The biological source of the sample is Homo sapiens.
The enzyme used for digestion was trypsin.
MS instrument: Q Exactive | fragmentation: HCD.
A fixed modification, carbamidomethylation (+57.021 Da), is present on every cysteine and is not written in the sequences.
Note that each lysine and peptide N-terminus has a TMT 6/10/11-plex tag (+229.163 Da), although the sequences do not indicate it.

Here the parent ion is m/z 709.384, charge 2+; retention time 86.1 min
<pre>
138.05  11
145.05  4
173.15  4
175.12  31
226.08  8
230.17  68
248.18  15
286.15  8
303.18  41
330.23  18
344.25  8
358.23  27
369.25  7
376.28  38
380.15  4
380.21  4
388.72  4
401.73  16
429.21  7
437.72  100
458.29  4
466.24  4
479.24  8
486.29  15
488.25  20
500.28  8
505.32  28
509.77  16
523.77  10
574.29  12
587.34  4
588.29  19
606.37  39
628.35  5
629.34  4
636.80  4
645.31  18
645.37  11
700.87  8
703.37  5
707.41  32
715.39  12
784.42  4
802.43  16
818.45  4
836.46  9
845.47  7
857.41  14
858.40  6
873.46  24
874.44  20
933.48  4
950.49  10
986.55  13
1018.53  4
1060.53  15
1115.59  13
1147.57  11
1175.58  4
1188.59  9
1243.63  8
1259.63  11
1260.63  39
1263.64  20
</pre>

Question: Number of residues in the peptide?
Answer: Its length is 10 residues.

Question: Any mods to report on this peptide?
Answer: No.

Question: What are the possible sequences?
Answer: QQTQSALEQR
Conf.: 0.99

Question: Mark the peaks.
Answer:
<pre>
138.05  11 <unassigned>
145.05  4 <unassigned>
173.15  4 <unassigned>
175.12  31 <y1>
226.08  8 <unassigned>
230.17  68 <intact tag>
248.18  15 <unassigned>
286.15  8 <y2-NH3>
303.18  41 <y2>
330.23  18 <a1>
344.25  8 <unassigned>
358.23  27 <b1>
369.25  7 <unassigned>
376.28  38 <unassigned>
380.15  4 <unassigned>
380.21  4 <unassigned>
388.72  4 <unassigned>
401.73  16 <unassigned>
429.21  7 <unassigned>
437.72  100 <unassigned>
458.29  4 <a2>
466.24  4 <unassigned>
479.24  8 <unassigned>
486.29  15 <b2>
488.25  20 <unassigned>
500.28  8 <unassigned>
505.32  28 <unassigned>
509.77  16 <unassigned>
523.77  10 <unassigned>
574.29  12 <unassigned>
587.34  4 <b3>
588.29  19 <unassigned>
606.37  39 <unassigned>
628.35  5 <unassigned>
629.34  4 <unassigned>
636.80  4 <unassigned>
645.31  18 <unassigned>
645.37  11 <unassigned>
700.87  8 <precursor-NH3++>
703.37  5 <y6>
707.41  32 <unassigned>
715.39  12 <b4>
784.42  4 <b5-H2O>
802.43  16 <b5>
818.45  4 <unassigned>
836.46  9 <unassigned>
845.47  7 <a6>
857.41  14 <unassigned>
858.40  6 <unassigned>
873.46  24 <b6>
874.44  20 <unassigned>
933.48  4 <unassigned>
950.49  10 <unassigned>
986.55  13 <b7>
1018.53  4 <unassigned>
1060.53  15 <y9>
1115.59  13 <b8>
1147.57  11 <unassigned>
1175.58  4 <unassigned>
1188.59  9 <unassigned>
1243.63  8 <unassigned>
1259.63  11 <unassigned>
1260.63  39 <unassigned>
1263.64  20 <unassigned>
</pre>
Likely interfering peptide: RMQNDTAENETTEK, 3+, precursor 709.03. Ions: y1 376.28, y2 505.32, y3 606.37, b3 645.37, y4 707.41, y5 836.46, b5 874.44, y6 950.49